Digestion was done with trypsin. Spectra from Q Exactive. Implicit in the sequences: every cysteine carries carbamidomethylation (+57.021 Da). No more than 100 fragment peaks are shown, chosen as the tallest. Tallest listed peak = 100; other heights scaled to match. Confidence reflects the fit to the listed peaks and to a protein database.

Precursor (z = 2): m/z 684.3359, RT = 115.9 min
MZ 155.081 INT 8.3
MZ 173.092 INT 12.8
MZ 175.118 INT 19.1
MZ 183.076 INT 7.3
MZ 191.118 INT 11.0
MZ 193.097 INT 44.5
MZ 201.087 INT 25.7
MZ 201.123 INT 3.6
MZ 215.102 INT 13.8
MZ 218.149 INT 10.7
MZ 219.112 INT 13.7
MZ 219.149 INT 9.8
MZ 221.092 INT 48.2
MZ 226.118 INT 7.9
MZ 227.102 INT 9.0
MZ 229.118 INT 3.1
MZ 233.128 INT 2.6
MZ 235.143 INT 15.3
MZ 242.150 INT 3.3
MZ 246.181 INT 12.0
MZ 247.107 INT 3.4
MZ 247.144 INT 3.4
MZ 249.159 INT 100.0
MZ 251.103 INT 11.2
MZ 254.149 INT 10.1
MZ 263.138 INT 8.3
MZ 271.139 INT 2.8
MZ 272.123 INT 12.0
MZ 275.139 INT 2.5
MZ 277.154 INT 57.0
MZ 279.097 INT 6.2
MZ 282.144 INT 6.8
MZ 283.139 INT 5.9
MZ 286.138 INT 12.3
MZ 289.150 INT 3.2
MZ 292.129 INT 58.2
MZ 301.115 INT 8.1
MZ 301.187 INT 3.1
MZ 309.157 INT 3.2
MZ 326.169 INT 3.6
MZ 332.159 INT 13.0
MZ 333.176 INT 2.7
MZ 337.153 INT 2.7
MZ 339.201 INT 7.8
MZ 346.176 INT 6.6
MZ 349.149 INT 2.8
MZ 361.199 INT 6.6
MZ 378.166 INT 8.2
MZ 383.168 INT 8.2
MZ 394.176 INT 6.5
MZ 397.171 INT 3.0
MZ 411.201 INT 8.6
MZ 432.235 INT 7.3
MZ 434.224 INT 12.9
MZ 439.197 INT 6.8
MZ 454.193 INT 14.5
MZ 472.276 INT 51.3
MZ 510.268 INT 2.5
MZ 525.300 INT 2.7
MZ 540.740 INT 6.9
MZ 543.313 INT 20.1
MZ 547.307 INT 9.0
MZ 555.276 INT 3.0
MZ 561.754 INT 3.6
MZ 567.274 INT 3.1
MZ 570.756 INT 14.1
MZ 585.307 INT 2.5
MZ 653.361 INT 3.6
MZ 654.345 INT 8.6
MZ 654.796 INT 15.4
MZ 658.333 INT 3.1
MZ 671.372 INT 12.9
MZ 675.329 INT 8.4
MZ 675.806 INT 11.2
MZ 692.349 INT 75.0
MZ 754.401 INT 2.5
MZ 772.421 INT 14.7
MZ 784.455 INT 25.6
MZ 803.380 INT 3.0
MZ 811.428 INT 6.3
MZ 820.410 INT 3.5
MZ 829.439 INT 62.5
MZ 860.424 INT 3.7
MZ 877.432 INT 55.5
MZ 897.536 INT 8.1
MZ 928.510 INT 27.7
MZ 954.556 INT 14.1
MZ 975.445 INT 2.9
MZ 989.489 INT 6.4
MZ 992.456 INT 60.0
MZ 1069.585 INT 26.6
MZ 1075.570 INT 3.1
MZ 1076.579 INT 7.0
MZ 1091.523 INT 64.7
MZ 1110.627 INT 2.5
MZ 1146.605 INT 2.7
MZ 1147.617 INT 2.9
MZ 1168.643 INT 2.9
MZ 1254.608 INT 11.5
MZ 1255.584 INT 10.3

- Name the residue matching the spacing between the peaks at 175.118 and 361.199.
  The spacing comes out at 186.081. That corresponds to tryptophan (W), residue mass 186.079.

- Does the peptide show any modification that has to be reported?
  No, none.

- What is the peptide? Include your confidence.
  IYVDGQPYAWR
Probability correct: 0.90

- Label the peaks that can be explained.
  175.118 is y1, 361.199 is y2, 432.235 is y3, 692.349 is y5, 820.410 is y6, 877.432 is y7, 992.456 is y8, 1091.523 is y9, 277.154 is b2, 803.380 is y6-NH3, 249.159 is a2, 675.329 is p-H2O(2+), 272.123 is int(VDG), 283.139 is int(GQP), 301.115 is int(DGQ), 332.159 is int(PYA), 378.166 is int(YVD)
Probable co-eluting peptide: GYAFVGPQLTDAK, charge 2, m/z 683.85; its peaks: 218.149 is y2, 221.092 is b2, 292.129 is b3, 333.176 is y3, 434.224 is y4, 439.197 is b4, 547.307 is y5, 772.421 is y7, 829.439 is y8, 928.510 is y9, 1075.570 is y10